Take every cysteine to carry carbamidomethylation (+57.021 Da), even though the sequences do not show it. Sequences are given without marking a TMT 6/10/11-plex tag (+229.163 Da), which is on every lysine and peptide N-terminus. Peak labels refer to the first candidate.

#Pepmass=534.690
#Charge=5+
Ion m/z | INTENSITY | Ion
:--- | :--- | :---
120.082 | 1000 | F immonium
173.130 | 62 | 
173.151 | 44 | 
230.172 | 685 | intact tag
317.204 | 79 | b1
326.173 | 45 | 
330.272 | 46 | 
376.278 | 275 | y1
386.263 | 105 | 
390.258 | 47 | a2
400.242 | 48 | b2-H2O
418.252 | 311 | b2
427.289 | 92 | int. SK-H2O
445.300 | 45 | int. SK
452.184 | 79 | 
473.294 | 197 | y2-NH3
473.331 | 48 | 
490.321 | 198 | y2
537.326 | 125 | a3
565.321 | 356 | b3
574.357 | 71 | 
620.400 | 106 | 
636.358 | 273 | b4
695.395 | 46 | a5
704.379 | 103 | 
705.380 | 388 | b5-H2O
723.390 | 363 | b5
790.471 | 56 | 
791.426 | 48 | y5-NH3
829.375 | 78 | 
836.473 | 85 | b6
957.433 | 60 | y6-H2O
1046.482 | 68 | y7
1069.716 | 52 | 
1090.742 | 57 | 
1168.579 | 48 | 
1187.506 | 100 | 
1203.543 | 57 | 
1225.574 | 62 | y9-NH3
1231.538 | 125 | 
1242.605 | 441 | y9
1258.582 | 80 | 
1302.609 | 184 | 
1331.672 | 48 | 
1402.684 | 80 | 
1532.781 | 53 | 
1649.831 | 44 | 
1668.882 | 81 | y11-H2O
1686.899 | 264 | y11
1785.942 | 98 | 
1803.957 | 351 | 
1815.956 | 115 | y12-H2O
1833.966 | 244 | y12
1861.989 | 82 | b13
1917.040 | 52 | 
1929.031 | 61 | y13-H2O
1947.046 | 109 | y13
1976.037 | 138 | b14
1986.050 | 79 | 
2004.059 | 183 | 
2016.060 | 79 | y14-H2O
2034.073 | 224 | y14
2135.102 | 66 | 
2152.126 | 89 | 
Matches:
#1 STFASLFSKPVAENGFNK with a calcium ion in place of two protons (+37.947 Da) (unlocalised) [very likely, 90%]
Protein: Aconitate hydratase (acnA, Q0K8F1) | Observed mass: 2668.414 Da

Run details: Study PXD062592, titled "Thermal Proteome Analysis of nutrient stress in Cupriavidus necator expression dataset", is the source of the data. The sample derives from Cupriavidus necator H16. Digestion protease: trypsin. What were the spectra measured on? Q Exactive. Multiply charged fragments may be listed at their singly charged m/z, since the data were charge-deconvoluted.